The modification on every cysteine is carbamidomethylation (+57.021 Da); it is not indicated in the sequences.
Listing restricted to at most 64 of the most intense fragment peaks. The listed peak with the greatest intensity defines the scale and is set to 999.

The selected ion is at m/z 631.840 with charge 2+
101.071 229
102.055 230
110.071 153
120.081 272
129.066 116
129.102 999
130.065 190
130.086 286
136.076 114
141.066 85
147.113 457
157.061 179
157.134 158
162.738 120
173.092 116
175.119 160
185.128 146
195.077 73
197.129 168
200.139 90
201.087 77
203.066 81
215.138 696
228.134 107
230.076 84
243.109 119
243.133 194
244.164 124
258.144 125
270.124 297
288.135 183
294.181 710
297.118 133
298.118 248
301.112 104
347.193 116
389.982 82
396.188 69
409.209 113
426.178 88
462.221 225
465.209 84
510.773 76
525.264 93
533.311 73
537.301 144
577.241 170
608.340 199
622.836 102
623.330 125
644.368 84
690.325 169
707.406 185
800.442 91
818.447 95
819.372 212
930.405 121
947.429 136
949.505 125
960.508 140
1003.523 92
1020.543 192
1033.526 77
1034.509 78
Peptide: ELANQVAKDFK, 0.99
Modified residues: none
Molecular formula: C56H91N15O18
Theoretical neutral mass: 1261.6667 Da
Share of listed intensity explained: 49%
Organism: Homo sapiens
Measured neutral mass: 1261.665 Da
Order not shown by the fragments: E1-L2, N4-Q5
Fragment ions:
101.071 229 immonium Q
102.055 230 a1
110.071 153 ?
120.081 272 immonium F
129.066 116 ?
129.102 999 y1-H2O
130.065 190 ?
130.086 286 y1-NH3
136.076 114 ?
141.066 85 ?
147.113 457 y1
157.061 179 ?
157.134 158 ?
162.738 120 ?
173.092 116 ?
175.119 160 ?
185.128 146 ?
195.077 73 ?
197.129 168 ?
200.139 90 ?
201.087 77 ?
203.066 81 ?
215.138 696 a2
228.134 107 ?
230.076 84 ?
243.109 119 ?
243.133 194 b2
244.164 124 ?
258.144 125 ?
270.124 297 ?
288.135 183 ?
294.181 710 y2
297.118 133 ?
298.118 248 ?
301.112 104 ?
347.193 116 ?
389.982 82 ?
396.188 69 ?
409.209 113 y3
426.178 88 ?
462.221 225 ?
465.209 84 ?
510.773 76 y9++
525.264 93 ?
533.311 73 ?
537.301 144 y4
577.241 170 ?
608.340 199 y5
622.836 102 p-H2O++
623.330 125 p-NH3++
644.368 84 ?
690.325 169 ?
707.406 185 y6
800.442 91 ?
818.447 95 y7-NH3
819.372 212 ?
930.405 121 ?
947.429 136 ?
949.505 125 y8
960.508 140 ?
1003.523 92 y9-NH3
1020.543 192 y9
1033.526 77 ?
1034.509 78 ?

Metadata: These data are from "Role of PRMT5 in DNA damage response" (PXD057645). The origin of the sample is Homo sapiens. Conditions of this sample: treatment: untreated. The proteins had been digested by trypsin. Precursors were fragmented using HCD; instrument: Orbitrap Exploris 240.